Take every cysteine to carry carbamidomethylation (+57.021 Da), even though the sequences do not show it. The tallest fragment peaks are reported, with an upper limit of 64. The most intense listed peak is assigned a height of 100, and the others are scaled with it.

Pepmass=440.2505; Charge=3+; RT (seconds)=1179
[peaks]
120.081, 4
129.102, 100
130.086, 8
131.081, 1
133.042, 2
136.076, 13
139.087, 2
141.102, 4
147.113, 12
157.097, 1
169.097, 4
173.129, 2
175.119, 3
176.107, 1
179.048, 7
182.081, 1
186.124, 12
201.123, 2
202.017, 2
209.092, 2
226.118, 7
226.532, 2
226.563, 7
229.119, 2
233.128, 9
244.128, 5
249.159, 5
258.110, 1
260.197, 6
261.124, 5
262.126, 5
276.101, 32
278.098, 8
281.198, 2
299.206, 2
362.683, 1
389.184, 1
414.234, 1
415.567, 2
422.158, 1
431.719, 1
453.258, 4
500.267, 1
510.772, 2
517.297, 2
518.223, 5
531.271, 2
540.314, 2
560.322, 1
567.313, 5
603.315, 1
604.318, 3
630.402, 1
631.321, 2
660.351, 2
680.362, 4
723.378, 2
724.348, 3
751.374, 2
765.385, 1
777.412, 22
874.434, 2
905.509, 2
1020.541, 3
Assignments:
129.102 y1-H2O
130.086 y1-NH3
136.076 Y immonium
141.102 b3-H2O++
147.113 y1
169.097 b2-NH3
186.124 b2
260.197 y2
281.198 b3-H2O
299.206 b3
389.184 internal-PYQ
414.234 b4
453.258 y7++
500.267 y4-NH3
510.772 y8++
517.297 y4
518.223 internal-PYQE
567.313 y9++
680.362 y5
777.412 y6
905.509 y7
1020.541 y8
Likeliest peptide: GKIDKPYQELK
Estimated probability: 99%
Chemical formula: C60H99N15O18
Calculated mass: 1317.7293 Da
Precursor error: +0.3 ppm
Explained intensity: 59%
Precursor neutral mass: 1317.730 Da

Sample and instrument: Sample: Fervidobacterium pennivorans DSM 9078. Recorded for this sample: strain: DSM 9078; genome: CP003260. Digest: trypsin. Data acquired on Orbitrap Exploris 480.